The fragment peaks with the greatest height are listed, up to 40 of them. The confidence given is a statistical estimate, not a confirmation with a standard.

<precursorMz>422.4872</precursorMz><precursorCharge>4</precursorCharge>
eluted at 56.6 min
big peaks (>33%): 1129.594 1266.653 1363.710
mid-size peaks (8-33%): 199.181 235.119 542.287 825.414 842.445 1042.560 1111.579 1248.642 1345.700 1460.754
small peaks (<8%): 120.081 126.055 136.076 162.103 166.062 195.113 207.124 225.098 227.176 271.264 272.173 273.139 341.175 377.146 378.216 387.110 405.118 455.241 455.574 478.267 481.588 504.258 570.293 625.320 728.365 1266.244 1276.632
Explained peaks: 272.173 -> y2 +PR | 842.445 -> y6 | 478.267 -> y7 2+ +L | 1042.560 -> y8 +S | 1129.594 -> y9 +S | 1266.653 -> y10 +H | 1363.710 -> y11 +P | 455.241 -> y11 3+ | 1460.754 -> y12 +P | 227.176 -> b2 +LL | 542.287 -> y4-NH3 | 728.365 -> y5-NH3 | 825.414 -> y6-NH3 | 1111.579 -> y9-H2O | 1248.642 -> y10-H2O | 625.320 -> y10-NH3 2+ | 1345.700 -> y11-H2O | 199.181 -> a2 | 195.113 -> internal PP | 207.124 -> internal PH-CO | 225.098 -> internal HS | 235.119 -> internal PH | 455.574 -> y11 3+ M+1
Top candidate: LLPPHSSLPWMRPR
Confidence: 99%
Elemental formula: C78H123N23O17S
Precursor error: +0.5 ppm
Intensity explained: 88%
Bond coverage: 8 of 13
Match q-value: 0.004
Source protein: Ameloblastin (AMBN, Q9NP70)
Observed mass: 1685.920 Da
Order not shown by the fragments: P9-R12, P13-R14

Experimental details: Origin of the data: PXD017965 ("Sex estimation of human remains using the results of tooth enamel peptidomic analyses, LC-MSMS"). Material from Homo sapiens was analysed. Sample details: material: tooth enamel (archaeological remains). Proteolytic digestion was not part of the sample preparation. Instrument = Q Exactive.